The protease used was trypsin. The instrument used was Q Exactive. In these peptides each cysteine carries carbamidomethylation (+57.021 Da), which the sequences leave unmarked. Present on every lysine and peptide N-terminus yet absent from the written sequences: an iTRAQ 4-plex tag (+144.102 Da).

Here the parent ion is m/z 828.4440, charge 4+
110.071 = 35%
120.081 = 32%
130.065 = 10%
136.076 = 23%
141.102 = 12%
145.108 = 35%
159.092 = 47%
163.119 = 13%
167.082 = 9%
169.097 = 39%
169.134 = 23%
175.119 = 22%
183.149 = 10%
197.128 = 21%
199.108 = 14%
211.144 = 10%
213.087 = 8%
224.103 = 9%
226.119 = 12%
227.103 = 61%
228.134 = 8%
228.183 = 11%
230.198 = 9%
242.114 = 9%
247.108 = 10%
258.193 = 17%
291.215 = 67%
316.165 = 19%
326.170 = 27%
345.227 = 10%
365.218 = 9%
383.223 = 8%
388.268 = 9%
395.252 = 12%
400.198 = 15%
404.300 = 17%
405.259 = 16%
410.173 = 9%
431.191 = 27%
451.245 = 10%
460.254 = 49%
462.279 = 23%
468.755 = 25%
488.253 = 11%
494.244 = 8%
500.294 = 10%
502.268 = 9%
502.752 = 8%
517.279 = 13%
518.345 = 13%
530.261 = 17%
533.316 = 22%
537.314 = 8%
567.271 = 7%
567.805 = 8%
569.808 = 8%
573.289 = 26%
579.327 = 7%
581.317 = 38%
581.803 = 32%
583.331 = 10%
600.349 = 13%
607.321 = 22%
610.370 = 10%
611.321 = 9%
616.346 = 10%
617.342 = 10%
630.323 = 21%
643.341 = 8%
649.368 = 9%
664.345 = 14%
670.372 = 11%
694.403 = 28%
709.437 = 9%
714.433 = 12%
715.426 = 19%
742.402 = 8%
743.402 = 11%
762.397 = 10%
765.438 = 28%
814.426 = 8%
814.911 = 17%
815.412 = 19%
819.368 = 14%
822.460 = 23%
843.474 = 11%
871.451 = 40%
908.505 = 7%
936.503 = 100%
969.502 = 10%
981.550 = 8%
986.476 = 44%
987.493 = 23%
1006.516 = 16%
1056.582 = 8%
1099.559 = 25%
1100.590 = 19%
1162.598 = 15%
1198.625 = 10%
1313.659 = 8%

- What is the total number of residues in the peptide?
  It has 30 residues.

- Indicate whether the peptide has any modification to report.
  Yep: deamidation on N22.

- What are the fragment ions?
  291.215,y1 +K
405.259,y2 +N
462.279,y3 +G
533.316,y4 +A
670.372,y5 +H
814.426,y7 +GS
871.451,y8 +G
986.476,y9 +N[Deamidated]
1099.559,y10 +I
1198.625,y11 +V
395.252,b2 +HI
581.317,b4 +AD
694.403,b5 +L
765.438,b6 +A
383.223,b6++
822.460,b7 +G
936.503,b8 +N
468.755,b8++
517.279,b9++ +P
1162.598,b10 +E
581.803,b10++
573.289,b10-NH3++
908.505,a8
316.165,internal-PAF
326.170,internal-PEV
365.218,internal-PVPA
110.071,Imm-H
120.081,Imm-F
145.108,tag ion

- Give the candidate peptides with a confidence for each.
  HIADLAGNPEVILPVPAFNVIN[Deamidated]GGSHAGNK - probable

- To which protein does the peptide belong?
  Alpha-enolase (Eno1, P17182), residues 133 to 162; the same sequence is also encoded elsewhere (other genes: 1).

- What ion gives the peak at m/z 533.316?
  The signal at m/z 533.316 corresponds to y4, namely the last 4 residues (AGNK), charge 1+.